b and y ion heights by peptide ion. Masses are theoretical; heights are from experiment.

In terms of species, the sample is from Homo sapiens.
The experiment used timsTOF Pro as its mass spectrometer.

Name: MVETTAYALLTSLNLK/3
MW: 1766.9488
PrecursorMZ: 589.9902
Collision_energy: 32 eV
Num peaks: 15
231.116 100 b2
260.197 59 y2
562.254 66 b5
574.356 87 y5
633.291 91 b6
675.404 84 y6
769.427 17 y14++
788.488 86 y7
796.355 64 b7
867.392 27 b8
901.572 49 y8
972.609 67 y9
1135.672 30 y10
1206.709 64 y11
1307.757 65 y12

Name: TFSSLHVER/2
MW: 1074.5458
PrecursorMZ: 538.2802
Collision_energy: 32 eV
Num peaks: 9
336.155 38 b3
423.187 21 b4
536.271 41 b5
540.289 39 y4
653.373 31 y5
740.405 20 y6
772.399 37 b7
827.437 100 y7
974.505 33 y8

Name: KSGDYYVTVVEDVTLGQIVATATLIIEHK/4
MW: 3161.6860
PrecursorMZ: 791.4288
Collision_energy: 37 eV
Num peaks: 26
551.246 35 b5
598.356 37 y11++
621.306 54 b11++
639.382 40 y5
654.898 81 y12++
714.309 87 b6
718.927 76 y13++
747.438 52 y14++
752.466 49 y6
803.980 56 y15++
813.378 47 b7
853.514 38 y7
854.504 63 y16++
914.425 100 b8
924.551 34 y8
961.552 36 y18++
1013.494 36 b9
1025.599 46 y9
1026.073 33 y19++
1075.607 43 y20++
1096.636 84 y10
1112.562 37 b10
1195.704 38 y11
1241.605 33 b11
1308.789 61 y12
1356.632 46 b12

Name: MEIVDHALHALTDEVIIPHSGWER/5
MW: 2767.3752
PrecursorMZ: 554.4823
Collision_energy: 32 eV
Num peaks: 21
374.174 29 b3
386.180 61 y6++
434.707 32 y7++
455.229 34 b8++
473.243 43 b4
491.249 39 y8++
523.758 45 b9++
547.262 20 y4
559.277 40 b10++
634.294 93 y5
723.856 66 b13++
771.353 44 y6
788.377 97 b14++
796.366 23 b7
826.426 29 y14++
837.911 18 b15++
868.406 100 y7
909.450 63 b8
981.490 4 y8
1094.574 27 y9
1117.546 21 b10

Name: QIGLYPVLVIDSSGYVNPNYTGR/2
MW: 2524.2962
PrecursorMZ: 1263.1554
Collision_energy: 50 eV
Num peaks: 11
412.255 63 b4
575.319 69 b5
707.347 41 y6
821.390 43 y7
884.524 70 b8
920.458 24 y8
1083.522 68 y9
1211.703 9 b11
1227.575 100 y11
1542.718 76 y14
1641.787 63 y15

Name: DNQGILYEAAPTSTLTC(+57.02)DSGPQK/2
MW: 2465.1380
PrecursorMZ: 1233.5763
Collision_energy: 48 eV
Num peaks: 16
429.246 45 y4
528.241 42 b5
641.325 42 b6
791.335 42 y7
804.389 85 b7
892.383 70 y8
933.431 55 b8
1004.468 49 b9
1005.467 43 y9
1075.505 53 b10
1106.515 32 y10
1193.547 57 y11
1360.638 36 b13
1391.647 100 y13
1462.684 81 y14
1662.764 40 y16

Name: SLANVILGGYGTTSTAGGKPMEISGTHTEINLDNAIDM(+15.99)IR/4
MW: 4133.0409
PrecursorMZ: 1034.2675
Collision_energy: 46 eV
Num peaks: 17
272.160 72 b3
386.203 67 b4
485.272 89 b5
550.265 44 y4
598.356 37 b6
663.349 52 y5
711.440 46 b7
734.387 46 y6
768.461 63 b8
825.483 93 b9
835.912 75 y14++
848.429 39 y7
1015.005 100 y18++
1190.583 54 y10
1193.573 97 y21++
1301.152 76 b27++
1494.724 31 y28++

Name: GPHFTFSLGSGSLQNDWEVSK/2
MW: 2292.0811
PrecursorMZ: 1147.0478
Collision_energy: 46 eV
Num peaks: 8
439.209 39 b4
540.257 54 b5
687.325 100 b6
877.405 90 y7
887.441 91 b8
1005.464 29 y8
1031.495 38 b10
1606.771 34 y15

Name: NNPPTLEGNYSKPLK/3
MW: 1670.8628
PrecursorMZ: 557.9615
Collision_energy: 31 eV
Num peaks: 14
357.250 38 y3
572.377 65 y5
625.343 77 y11++
658.318 36 b12++
673.869 42 y12++
722.396 57 y13++
735.440 100 y6
779.417 43 y14++
823.394 27 b8
849.483 20 y7
906.504 33 y8
1035.547 27 y9
1148.631 30 y10
1249.679 41 y11

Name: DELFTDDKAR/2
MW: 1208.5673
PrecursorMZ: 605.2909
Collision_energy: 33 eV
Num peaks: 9
245.077 48 b2
358.161 43 b3
489.278 36 y4
505.229 27 b4
604.305 54 y5
606.277 37 b5
705.353 80 y6
852.421 100 y7
965.505 16 y8

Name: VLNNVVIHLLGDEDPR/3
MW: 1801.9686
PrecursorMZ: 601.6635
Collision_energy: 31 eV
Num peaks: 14
272.172 83 y2
441.246 39 b4
516.241 58 y4
540.314 37 b5
632.338 56 y11++
639.382 50 b6
681.872 71 y12++
688.290 35 y6
738.894 100 y13++
795.915 66 y14++
801.374 44 y7
914.458 40 y8
1051.517 27 y9
1263.669 25 y11

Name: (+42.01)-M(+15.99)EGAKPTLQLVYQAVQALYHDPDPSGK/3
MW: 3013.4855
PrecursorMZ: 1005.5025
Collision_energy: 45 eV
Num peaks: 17
288.128 54 b5++
507.750 100 b9++
564.292 59 b10++
600.288 21 y11++
600.299 51 y6
715.326 42 y7
794.906 34 b14++
813.400 36 y15++
852.385 39 y8
886.434 12 b8
894.931 39 y16++
1014.492 25 b9
1015.448 13 y9
1150.591 30 b20++
1208.104 15 b21++
1220.629 46 y22++
1226.645 18 b11

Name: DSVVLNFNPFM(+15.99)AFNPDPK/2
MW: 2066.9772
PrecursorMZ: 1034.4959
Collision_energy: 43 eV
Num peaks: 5
401.203 42 b4
628.330 12 b6
788.394 36 y7
1179.550 100 y10
1554.705 67 y13